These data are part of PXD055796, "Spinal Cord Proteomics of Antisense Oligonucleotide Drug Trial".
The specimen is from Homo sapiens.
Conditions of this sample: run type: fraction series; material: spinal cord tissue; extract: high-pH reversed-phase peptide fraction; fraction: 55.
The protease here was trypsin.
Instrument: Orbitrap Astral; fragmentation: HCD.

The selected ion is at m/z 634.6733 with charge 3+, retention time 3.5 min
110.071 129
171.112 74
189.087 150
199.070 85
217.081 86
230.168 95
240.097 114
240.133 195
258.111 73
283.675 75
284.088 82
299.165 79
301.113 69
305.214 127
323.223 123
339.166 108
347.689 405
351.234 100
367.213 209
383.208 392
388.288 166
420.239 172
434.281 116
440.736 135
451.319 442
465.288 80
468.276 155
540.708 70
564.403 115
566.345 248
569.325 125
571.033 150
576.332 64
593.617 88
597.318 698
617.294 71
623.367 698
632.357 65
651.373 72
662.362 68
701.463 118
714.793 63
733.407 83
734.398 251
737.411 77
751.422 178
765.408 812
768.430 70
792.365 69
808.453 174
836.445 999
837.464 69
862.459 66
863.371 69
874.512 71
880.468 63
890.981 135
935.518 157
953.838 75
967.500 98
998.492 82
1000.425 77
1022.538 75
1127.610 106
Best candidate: (tmtpro)-YEPAAVSEQGDK(tmtpro)
Confidence: 0.99
Chemical formula: C71[13C]14H134N16[15N]4O28
Mass error: -2.5 ppm
Cleavages seen: 10 of 11
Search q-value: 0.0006
Protein: Sodium/potassium-transporting ATPase subunit alpha-1 (ATP1A1, P05023)
Residues: 10-21
Residues whose order the peaks leave open: P3-A4
Peak identities:
836.445  b5
765.408  b4
623.367  y3
597.318  b2
451.319  y1
734.398  y4-NH3
566.345  y2
367.213  y4-H2O(2+)
240.133  internal PAA
751.422  y4
808.453  a5
935.518  b6
468.276  b1
189.087  internal SE-CO
440.736  y5(2+)
305.214  whole tag
569.325  a2
967.500  y6
217.081  internal SE
199.070  internal SE-H2O
733.407  y4-H2O
737.411  a4
283.675  y2(2+)
1022.538  b7
171.112  internal AV
301.113  internal QGD
862.459  y5-H2O
880.468  y5